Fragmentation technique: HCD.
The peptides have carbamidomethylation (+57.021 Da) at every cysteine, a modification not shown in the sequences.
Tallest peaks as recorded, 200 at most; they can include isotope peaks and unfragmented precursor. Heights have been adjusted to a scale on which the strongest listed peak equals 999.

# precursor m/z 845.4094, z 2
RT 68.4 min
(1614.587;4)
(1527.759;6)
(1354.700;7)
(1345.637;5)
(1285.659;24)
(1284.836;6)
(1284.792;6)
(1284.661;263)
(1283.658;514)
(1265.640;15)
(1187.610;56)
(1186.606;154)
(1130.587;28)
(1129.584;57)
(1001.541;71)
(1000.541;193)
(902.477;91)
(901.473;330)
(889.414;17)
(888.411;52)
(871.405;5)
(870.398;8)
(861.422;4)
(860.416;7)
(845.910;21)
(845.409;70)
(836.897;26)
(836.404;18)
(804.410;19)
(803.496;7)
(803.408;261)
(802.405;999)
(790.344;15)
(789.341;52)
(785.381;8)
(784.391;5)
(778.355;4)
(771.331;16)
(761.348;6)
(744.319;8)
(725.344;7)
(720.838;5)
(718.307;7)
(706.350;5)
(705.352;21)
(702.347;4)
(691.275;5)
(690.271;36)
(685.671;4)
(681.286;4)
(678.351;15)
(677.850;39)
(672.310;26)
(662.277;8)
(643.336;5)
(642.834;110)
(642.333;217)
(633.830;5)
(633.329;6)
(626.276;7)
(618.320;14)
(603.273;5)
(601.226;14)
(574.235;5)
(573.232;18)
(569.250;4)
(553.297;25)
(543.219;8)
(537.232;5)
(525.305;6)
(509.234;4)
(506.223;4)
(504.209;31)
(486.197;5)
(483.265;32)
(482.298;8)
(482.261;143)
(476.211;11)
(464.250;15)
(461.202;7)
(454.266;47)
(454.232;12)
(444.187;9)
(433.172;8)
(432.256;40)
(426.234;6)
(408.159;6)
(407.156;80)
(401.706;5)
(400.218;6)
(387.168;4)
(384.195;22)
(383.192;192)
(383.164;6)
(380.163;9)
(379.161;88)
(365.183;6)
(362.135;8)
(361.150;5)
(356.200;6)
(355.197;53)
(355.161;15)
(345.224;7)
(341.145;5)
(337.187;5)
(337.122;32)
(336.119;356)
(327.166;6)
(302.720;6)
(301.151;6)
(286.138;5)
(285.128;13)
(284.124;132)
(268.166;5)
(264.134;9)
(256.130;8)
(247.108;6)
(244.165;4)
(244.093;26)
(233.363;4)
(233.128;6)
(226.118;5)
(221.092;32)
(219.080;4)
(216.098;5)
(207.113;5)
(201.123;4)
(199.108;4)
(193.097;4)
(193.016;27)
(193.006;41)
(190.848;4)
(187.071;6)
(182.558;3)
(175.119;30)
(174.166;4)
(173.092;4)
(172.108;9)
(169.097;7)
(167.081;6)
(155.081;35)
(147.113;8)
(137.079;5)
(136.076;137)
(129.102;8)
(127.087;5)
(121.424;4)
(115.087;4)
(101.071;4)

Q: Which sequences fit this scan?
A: YGDAPGEVVPSGESGLR
Conf.: 0.99
Alternative assignments: nothing close

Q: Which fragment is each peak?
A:
y1: 175.119
y3: 345.224
y4: 432.256
y6: 618.320
y7: 705.352
y8: 802.405
y8^2+: 401.706
y9: 901.473
y10: 1000.541
y11: 1129.584
y12: 1186.606
y13: 1283.658
y13^2+: 642.333
y14: 1354.700
y14^2+: 677.850
b2: 221.092
b3: 336.119
b4: 407.156
b5: 504.209
b7: 690.271
b8: 789.341
b9: 888.411
y8-H2O: 784.391
y8-NH3: 785.381
y13-H2O: 1265.640
y13-H2O^2+: 633.329
b5-H2O: 486.197
b6-H2O: 543.219
b8-H2O: 771.331
b9-H2O: 870.398
a2: 193.097
a4: 379.161
a5: 476.211
a7: 662.277
a8: 761.348
a9: 860.416
precursor-H2O^2+: 836.404
precursor-NH3^2+: 836.897
precursor^2+: 845.409
internal-PG-CO: 127.087
internal-PG: 155.081
internal-AP: 169.097
internal-DA: 187.071
internal-APG: 226.118
internal-GDA: 244.093
internal-DAP: 284.124
internal-GEV: 286.138
internal-GDAP: 341.145
internal-APGE: 355.161
internal-PGEV: 383.192
internal-PGEVV: 482.261
Imm-Y: 136.076
Imm-Y iso1: 137.079
internal-DAP iso1: 285.128
b3 iso1: 337.122
a4 iso1: 380.163
internal-PGEV iso1: 384.195
b4 iso1: 408.159
internal-PGEVV iso1: 483.265
y13-H2O^2+ iso1: 633.830
y13^2+ iso1: 642.834
y13^2+ iso2: 643.336
y14^2+ iso1: 678.351
b7 iso1: 691.275
y7 iso1: 706.350
b8 iso1: 790.344
y8 iso1: 803.408
y8 iso2: 804.410
precursor^2+ iso1: 845.910
a9 iso1: 861.422
b9-H2O iso1: 871.405
b9 iso1: 889.414
y9 iso1: 902.477
y10 iso1: 1001.541
y11 iso1: 1130.587
y12 iso1: 1187.610
y13 iso1: 1284.661
y13 iso2: 1285.659